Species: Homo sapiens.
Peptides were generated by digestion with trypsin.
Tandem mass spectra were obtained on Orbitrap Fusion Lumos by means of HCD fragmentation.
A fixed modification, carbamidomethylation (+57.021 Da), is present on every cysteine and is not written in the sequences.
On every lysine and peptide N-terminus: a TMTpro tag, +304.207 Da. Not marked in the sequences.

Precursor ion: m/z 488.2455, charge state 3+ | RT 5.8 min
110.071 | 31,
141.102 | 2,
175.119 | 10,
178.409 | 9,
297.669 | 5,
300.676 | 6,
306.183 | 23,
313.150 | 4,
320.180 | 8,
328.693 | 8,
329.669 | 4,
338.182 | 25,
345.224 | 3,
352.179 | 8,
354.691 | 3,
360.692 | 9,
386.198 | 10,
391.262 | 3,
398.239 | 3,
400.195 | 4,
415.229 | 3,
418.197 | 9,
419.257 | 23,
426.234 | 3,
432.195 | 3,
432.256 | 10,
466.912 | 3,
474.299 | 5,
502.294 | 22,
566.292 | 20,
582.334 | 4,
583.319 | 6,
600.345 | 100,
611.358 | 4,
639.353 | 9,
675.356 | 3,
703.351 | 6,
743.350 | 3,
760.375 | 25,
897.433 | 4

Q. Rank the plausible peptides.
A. NM[+15.9949]HCPASGIR
Match confidence: near certain, 99%

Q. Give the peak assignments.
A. imm H at 110.071, y1 at 175.119, y6++ at 300.676, PASG internal at 313.150, y3 at 345.224, b3++ at 352.179, a1 at 391.262, y4-NH3 at 415.229, b1 at 419.257, PASGI internal at 426.234, b4++ at 432.195, y4 at 432.256, precursor-CH4SO+++ at 466.912, b2-CH4SO at 502.294, b2 at 566.292, y6-H2O at 582.334, y6-NH3 at 583.319, y6 at 600.345, b3-CH4SO at 639.353, a3 at 675.356, b3 at 703.351, y7-NH3 at 743.350, y7 at 760.375, y8 at 897.433

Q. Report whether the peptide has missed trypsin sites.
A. It has none.

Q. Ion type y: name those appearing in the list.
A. y1, y3, y4, y6, y7 and y8.

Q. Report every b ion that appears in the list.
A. b1, b2, b3 and b4.

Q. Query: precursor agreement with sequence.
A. The theoretical m/z is 488.2453, which gives an error of +0.4 ppm.